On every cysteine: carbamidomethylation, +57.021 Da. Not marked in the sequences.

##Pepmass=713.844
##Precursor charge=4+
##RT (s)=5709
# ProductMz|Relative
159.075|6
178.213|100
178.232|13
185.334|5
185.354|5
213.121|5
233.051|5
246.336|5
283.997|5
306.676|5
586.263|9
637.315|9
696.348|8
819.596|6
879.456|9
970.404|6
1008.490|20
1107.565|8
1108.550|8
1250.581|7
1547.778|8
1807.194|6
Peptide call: ADYFNMPVHMVPTELVEK[GG]EFWR - toss-up, 60%
Measured neutral mass: 2851.347 Da
Fragment assignments: y4+ (637.315), y5+ (879.456), y6+ (1008.490), y7+ (1107.565), y11+ (1547.778), b18++ (1108.550), a2+ (159.075)

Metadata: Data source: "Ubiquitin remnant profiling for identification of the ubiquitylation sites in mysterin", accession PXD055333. Organism: Homo sapiens. Sample details: strain: HEK293T; material: cells; genotype: mysterin RING finger and ATPase mutant (H4014N/K2426A/K2775A) overexpression; extract: K-ε-GG ubiquitin remnant peptide enrichment. The proteins had been digested by trypsin. Spectra were acquired by HCD fragmentation; the instrument was Orbitrap Fusion Lumos.